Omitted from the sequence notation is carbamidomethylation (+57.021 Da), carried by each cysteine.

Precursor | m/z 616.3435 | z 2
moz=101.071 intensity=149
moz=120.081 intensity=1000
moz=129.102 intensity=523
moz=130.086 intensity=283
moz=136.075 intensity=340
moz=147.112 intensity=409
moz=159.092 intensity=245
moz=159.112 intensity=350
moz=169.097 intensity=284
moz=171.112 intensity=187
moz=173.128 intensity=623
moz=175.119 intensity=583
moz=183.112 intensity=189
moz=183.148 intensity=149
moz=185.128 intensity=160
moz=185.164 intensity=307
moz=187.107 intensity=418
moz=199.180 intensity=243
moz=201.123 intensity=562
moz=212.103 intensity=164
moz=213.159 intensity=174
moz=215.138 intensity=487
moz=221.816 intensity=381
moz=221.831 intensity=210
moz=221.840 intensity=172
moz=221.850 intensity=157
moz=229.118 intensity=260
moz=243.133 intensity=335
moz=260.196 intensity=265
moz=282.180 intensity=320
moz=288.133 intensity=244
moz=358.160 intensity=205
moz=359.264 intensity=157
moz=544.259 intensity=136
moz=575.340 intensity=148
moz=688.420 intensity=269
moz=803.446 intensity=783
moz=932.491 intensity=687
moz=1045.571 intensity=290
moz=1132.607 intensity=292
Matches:
  VSLEN[Deamidated]LTDVLK	99%
Mods: deamidation on N5; Molecular formula: C54H94N12O20; Theoretical neutral mass: 1230.6707 Da; Mass error: +1.4 ppm; Share of listed intensity explained: 44%; Bond coverage: 9 of 10; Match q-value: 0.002; Precursor neutral mass: 1230.672 Da; Stretches of unproven order: T7-D8
Ions assigned: y1-18 at 129.102 | y1-17 at 130.086 | y1 at 147.112 | a2 at 159.112 | b2-18 at 169.097 | b2 at 187.107 | y2 at 260.196 | b3-18 at 282.180 | int. LEN[Deamidated] at 358.160 | y3 at 359.264 | b5 at 544.259 | y5 at 575.340 | y6 at 688.420 | y7 at 803.446 | y8 at 932.491 | y9 at 1045.571 | y10 at 1132.607

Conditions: Sample conditions: organism: Homo sapiens; material: ancient dental calculus; protein fraction: insoluble (GuHCl). Proteins were subjected to digestion with trypsin.